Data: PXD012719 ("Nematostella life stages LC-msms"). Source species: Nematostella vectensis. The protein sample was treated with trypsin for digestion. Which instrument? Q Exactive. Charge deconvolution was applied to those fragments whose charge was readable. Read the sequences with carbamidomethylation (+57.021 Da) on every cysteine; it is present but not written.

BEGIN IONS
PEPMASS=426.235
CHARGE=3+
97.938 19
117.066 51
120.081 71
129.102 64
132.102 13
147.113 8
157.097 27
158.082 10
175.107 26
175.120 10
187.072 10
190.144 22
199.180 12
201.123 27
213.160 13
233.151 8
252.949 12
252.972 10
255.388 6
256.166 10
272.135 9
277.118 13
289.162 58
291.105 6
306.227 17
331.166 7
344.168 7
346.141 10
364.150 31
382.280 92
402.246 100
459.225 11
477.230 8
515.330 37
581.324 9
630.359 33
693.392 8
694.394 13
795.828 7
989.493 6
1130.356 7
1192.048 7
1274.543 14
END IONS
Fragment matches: 175.120 y1 +R | 289.162 y2 +N | 402.246 y3 +I | 515.330 y4 +L | 630.359 y5 +D | 277.118 b2 +FE | 364.150 b3 +S | 477.230 b4 +L | 272.135 y2-NH3 | 346.141 b3-H2O | 459.225 b4-H2O | 187.072 internal AD | 201.123 internal SL | 213.160 internal LV | 120.081 imm. F
Possible identities:
* FESLVADLINR - 99%
Modifications: none; Molecular formula: C57H93N15O18; Theoretical neutral mass: 1275.6823 Da; Matched intensity: 47%; Source protein: Stress-70 protein, mitochondrial (NEMVEDRAFT_v1g86017, A7RLN7); Position in protein: 310-320; Taxon: Nematostella vectensis; Measured neutral mass: 1275.683 Da; Stretches of unproven order: F1-E2, V5-A6